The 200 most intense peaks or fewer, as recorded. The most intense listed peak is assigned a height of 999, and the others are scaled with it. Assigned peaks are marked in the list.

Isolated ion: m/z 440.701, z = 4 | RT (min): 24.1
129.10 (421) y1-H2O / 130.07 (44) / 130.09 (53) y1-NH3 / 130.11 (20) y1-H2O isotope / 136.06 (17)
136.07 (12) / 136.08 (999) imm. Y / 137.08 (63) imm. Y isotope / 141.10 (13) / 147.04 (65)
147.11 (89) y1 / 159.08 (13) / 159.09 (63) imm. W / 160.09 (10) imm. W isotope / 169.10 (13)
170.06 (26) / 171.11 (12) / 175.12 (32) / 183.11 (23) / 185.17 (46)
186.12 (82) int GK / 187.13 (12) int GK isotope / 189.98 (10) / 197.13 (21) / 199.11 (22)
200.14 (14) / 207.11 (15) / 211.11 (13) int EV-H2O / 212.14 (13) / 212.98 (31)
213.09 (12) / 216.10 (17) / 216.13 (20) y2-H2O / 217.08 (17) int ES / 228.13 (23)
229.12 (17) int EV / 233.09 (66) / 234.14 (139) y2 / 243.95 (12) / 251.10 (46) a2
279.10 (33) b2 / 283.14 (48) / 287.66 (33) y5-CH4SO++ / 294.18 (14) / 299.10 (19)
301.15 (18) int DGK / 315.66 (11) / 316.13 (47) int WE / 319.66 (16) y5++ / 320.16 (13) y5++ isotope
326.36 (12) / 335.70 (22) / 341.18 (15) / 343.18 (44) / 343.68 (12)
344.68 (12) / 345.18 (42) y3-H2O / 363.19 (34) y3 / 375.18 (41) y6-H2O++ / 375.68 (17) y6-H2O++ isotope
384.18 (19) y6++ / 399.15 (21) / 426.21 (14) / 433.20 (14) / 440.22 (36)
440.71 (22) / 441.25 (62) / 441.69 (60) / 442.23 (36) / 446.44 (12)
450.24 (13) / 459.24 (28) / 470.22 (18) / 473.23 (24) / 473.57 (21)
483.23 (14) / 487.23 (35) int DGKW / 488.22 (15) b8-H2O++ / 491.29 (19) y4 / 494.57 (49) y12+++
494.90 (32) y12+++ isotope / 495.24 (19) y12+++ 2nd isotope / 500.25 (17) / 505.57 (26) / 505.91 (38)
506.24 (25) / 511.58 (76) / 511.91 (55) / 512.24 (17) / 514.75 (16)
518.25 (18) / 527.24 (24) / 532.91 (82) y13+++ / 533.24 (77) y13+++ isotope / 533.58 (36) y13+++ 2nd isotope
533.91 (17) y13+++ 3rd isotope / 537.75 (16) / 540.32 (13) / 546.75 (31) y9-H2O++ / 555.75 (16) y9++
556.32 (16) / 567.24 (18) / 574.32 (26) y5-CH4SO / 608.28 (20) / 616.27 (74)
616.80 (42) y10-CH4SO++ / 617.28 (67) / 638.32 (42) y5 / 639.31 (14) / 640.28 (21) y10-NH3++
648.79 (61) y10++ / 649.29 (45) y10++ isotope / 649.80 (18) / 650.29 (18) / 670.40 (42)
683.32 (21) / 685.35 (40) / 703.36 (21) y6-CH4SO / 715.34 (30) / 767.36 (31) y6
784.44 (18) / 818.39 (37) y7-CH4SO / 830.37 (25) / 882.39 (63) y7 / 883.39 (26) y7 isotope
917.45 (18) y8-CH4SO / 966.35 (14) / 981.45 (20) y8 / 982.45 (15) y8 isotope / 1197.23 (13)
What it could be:
1. YDGKWEVDEM[+15.9949]KESK, probability 0.99
Mods: oxidation on M10 | Molecular formula: C76H114N18O28S | Calculated mass: 1758.7771 Da | Bond coverage: 12 of 13 | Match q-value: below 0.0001 | Protein match: Calnexin (CANX, A7Z066) | Organism: Bos taurus | Precursor neutral mass: 1758.775 Da | Order not shown by the fragments: G3-K4

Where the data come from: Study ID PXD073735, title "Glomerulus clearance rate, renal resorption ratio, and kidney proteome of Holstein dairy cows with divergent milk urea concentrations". Species sampled: Bos taurus. The sample: strain: German Holstein; material: kidney cortex and medulla; medium: total mixed ration, 15% crude protein. Digestion was done with trypsin. Run on Q Exactive HF.